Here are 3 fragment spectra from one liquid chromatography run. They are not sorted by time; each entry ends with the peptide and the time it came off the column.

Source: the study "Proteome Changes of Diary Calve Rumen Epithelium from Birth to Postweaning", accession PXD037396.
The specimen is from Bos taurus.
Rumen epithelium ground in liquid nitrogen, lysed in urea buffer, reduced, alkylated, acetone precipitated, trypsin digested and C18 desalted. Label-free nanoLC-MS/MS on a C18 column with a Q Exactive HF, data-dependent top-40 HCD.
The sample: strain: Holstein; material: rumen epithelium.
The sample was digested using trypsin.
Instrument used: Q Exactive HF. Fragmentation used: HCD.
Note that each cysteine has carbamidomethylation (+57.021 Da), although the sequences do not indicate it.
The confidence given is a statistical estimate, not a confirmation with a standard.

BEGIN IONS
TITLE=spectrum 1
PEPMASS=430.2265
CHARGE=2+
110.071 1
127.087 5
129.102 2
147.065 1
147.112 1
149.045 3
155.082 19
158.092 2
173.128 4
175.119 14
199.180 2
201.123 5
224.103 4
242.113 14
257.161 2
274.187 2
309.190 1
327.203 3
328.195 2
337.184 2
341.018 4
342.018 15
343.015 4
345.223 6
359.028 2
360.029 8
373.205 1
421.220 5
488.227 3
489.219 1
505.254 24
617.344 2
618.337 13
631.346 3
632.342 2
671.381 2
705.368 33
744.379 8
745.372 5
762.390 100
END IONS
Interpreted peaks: 175.12 y1 +R | 274.19 y2 +V | 345.22 y3 +A | 505.25 y4 +C | 618.34 y5 +L | 705.37 y6 +S | 762.39 y7 +G | 155.08 b2 +PG | 242.11 b3 +S | 158.09 y1-NH3 | 257.16 y2-NH3 | 328.20 y3-NH3 | 488.23 y4-NH3 | 744.38 y7-H2O | 745.37 y7-NH3 | 224.10 b3-H2O | 337.18 b4-H2O | 127.09 a2 | 421.22 precursor-H2O++ | 173.13 int. SL-CO | 201.12 int. SL
Possible identities:
* PGSLCAVR (prob. 99%)
Retention time: 16.8 min

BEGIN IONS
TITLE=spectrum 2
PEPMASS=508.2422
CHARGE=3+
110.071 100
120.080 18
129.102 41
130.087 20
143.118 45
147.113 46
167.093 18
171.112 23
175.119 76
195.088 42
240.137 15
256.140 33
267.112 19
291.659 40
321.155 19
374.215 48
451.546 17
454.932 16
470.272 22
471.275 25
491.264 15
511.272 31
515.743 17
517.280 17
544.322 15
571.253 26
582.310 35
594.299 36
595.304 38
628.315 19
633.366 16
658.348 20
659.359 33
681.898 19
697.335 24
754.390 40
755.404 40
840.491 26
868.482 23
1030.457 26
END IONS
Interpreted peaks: 175.12 y1 +R | 374.22 y3 +QA | 511.27 y4 +H | 256.14 y4++ | 582.31 y5 +A | 291.66 y5++ | 697.34 y6 +D | 1030.46 y9 +GEF | 515.74 y9++ | 171.11 b2 +AV | 571.25 y10-NH3++ | 143.12 a2 | 167.09 int. GH-CO | 195.09 int. GH | 110.07 Imm-H | 120.08 Imm-F
Possible identities:
* AVGHQGEFDAHQAR (prob. 99%)
Retention time: 10.2 min

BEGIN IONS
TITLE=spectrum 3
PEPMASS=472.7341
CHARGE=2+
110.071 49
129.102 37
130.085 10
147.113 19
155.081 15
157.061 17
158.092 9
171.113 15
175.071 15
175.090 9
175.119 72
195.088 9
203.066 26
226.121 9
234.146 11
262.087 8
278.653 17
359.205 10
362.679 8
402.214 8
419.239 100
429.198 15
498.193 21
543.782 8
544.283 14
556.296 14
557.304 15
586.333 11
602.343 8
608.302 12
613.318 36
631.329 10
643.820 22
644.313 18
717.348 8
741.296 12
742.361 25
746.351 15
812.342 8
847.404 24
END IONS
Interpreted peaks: 175.12 y1 +R | 631.33 y5 | 746.35 y6 +D | 847.40 y7 +T | 158.09 y1-NH3 | 613.32 y5-H2O | 171.11 a2 | 110.07 Imm-H
Possible identities:
* PTDAHFTR (prob. 98%)
Retention time: 9.0 min